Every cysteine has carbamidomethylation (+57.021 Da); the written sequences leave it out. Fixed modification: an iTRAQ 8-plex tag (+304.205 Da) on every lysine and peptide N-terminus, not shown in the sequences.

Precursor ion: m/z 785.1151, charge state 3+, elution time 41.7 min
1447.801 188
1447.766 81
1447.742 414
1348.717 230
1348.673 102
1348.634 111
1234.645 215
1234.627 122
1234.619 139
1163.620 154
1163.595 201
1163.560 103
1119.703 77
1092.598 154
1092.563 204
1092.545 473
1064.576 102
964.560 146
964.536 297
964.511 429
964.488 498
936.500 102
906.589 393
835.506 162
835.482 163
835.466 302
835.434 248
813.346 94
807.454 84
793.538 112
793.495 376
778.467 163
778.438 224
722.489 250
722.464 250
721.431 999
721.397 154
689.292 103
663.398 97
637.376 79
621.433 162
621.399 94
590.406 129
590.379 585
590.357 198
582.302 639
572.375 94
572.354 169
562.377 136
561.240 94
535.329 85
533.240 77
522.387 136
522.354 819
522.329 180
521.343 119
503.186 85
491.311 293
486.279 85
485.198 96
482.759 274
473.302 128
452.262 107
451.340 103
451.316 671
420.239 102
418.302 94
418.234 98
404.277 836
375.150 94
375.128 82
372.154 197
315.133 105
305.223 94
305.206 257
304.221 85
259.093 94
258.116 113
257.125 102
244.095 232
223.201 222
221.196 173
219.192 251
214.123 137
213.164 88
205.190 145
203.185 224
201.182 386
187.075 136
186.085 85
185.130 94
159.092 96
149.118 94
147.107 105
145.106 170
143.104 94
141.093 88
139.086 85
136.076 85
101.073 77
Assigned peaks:
451.316 → y1
522.354 → y2
621.433 → y3
722.464 → y4
793.495 → y5
906.589 → y6
1119.703 → y8
404.277 → b1
491.311 → b2
590.379 → b3
721.431 → b4
778.438 → b5
835.466 → b6
964.511 → b7
1092.563 → b8
1163.595 → b9
1234.645 → b10
1348.673 → b11
1447.742 → b12
473.302 → b2-H2O
572.375 → b3-H2O
562.377 → a3
186.085 → int AN
257.125 → int AAN
Best hit: VSVMGGEQAANVLATVAK
Match confidence: 0.99
Mods: only the fixed ones
Monoisotopic mass: 2352.3296 Da
Mass error: -2.6 ppm
Explained intensity: 41%
Backbone bonds with an ion: 17 of 17
Source protein: methylcrotonoyl-CoA carboxylase (MCCC2, A0ABI8ABF5)
Species: Felis catus
Measured neutral mass: 2352.323 Da
Order not fixed by the main ion series: none

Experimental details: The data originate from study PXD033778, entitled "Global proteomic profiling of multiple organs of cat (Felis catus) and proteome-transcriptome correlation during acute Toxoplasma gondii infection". The sample originates from Felis catus. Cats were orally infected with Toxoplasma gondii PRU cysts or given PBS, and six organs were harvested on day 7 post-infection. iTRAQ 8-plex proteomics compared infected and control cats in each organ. Sample details: time: 7 days post-infection. Proteins were cut into peptides with trypsin. Tandem mass spectra were obtained on TripleTOF 5600.